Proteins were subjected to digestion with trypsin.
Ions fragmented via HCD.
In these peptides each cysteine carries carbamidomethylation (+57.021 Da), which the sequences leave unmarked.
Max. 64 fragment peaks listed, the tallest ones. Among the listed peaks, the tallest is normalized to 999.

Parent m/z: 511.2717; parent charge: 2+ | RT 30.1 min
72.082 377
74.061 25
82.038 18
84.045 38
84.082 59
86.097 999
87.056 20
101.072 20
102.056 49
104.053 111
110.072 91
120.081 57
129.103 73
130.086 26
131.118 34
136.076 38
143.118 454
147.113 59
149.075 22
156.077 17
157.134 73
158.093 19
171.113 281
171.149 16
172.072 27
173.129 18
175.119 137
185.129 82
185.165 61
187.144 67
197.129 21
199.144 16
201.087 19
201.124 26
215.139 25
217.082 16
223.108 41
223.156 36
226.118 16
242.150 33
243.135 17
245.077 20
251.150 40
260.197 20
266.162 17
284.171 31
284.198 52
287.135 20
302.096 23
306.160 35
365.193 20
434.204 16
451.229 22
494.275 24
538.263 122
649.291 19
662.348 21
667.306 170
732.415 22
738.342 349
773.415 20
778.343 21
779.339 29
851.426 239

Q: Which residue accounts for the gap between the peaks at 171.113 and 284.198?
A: The spacing comes out at 113.085. That corresponds to leucine or isoleucine (L/I), residue mass 113.084.

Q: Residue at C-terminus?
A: Arginine, i.e. R.

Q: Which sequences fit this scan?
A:
1. AVIAESFER, high, 99%

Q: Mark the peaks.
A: y1 +R (175.119); y3 +FE (451.229); y4 +S (538.263); y5 +E (667.306); y6 +A (738.342); y7 +I (851.426); b2 +AV (171.113); b3 +I (284.198); y1-NH3 (158.093); y2-NH3 (287.135); y3-NH3 (434.204); y5-H2O (649.291); a2 (143.118); internal-IA-CO (157.134); internal-IA (185.129); internal-AE (201.087); internal-ES (217.082); immonium V (72.082); immonium E-H2O (84.045); immonium L/I (86.097); immonium E (102.056); immonium F (120.081)

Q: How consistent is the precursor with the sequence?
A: The error is +4.7 ppm relative to the theoretical m/z of 511.2693.

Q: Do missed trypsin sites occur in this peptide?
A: No, none.